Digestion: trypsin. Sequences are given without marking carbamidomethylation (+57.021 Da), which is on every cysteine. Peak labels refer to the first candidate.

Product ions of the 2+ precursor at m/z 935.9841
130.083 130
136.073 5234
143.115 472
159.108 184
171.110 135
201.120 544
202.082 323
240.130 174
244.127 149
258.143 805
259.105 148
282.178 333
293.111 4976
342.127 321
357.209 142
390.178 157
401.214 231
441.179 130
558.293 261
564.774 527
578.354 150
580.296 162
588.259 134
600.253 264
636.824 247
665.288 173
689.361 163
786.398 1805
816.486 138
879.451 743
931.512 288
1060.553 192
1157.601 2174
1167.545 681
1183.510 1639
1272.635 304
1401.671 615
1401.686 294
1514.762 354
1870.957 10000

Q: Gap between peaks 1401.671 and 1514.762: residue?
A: A difference of 113.091 is observed; it matches leucine or isoleucine (L/I), residue mass 113.084.

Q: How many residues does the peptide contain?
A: A total of 17 residues.

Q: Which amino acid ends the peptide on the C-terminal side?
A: Lysine (K).

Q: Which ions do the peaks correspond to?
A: 201.120 (b2); 282.178 (b3-H2O); 357.209 (b4); 636.824 (y11^2+); 786.398 (y14^2+); 816.486 (y7); 879.451 (y16^2+); 931.512 (y8); 1060.553 (y9); 1157.601 (y10); 1272.635 (y11); 1401.671 (y12); 1514.762 (y13); 1870.957 (prec)

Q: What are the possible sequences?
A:
1. LSVGIEDPEDLKEELGK, 0.99

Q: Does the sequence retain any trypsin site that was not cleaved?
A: 1, C-terminal to K12.

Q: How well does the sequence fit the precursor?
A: That is an error of -1.9 ppm, since the calculated m/z is 935.9858.

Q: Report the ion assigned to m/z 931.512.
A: m/z 931.512 is assigned as y8, that is, the last 8 residues (DLKEELGK), charge 1+.

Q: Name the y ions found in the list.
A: y7, y8, y9, y10, y11, y12, y13, y14 and y16.